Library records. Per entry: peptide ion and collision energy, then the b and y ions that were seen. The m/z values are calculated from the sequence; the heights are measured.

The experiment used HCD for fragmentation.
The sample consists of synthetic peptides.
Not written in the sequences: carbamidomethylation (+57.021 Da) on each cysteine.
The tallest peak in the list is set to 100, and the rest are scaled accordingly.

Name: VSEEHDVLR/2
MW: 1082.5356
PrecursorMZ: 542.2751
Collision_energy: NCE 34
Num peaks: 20
175.12 27 y1
187.11 14 b2
288.20 8 y2
316.15 3 b3
320.18 29 y5²⁺
349.14 1 b6²⁺
384.70 14 y6²⁺
387.27 21 y3
445.19 2 b4
449.22 13 y7²⁺
455.22 1 b8²⁺
492.74 100 y8²⁺
502.30 37 y4
582.25 3 b5
639.36 51 y5
697.28 9 b6
768.40 36 y6
796.35 3 b7
897.44 33 y7
984.47 44 y8

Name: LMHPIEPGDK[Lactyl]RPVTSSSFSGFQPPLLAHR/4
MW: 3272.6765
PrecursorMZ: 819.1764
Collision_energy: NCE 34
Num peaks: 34
175.12 14 y1
245.13 1 b2
312.18 2 y2
353.72 10 y6²⁺
382.19 44 b3
383.21 5 y3
402.25 40 y7²⁺
496.30 9 y4
592.33 2 b5
609.38 5 y5
673.85 2 b11²⁺
706.44 36 y6
713.69 2 b19³⁺
721.37 11 b6
722.37 5 b12²⁺
771.91 2 b13²⁺
772.40 2 y14²⁺
803.49 100 y7
819.43 40 y22³⁺
822.43 4 b14²⁺
866.44 3 y16²⁺
909.46 4 b16²⁺
931.55 9 y8
952.98 8 b17²⁺
990.47 7 b9
1026.51 3 b18²⁺
1070.03 3 b19²⁺
1078.62 2 y9
1098.54 20 b20²⁺
1135.64 3 y10
1172.08 6 b21²⁺
1236.10 3 b22²⁺
1277.16 3 y23²⁺
1481.76 2 b27²⁺

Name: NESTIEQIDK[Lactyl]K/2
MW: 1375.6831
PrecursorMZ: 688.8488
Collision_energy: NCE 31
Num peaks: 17
147.11 92 y1
244.09 100 b2
331.12 27 b3
347.23 90 y2
352.20 3 y5²⁺
462.26 74 y3
545.26 4 b5
567.31 1 y9²⁺
575.34 60 y4
703.40 20 y5
802.36 1 b7
832.44 91 y6
915.44 5 b8
945.53 41 y7
1030.47 3 b9
1046.57 45 y8
1133.60 93 y9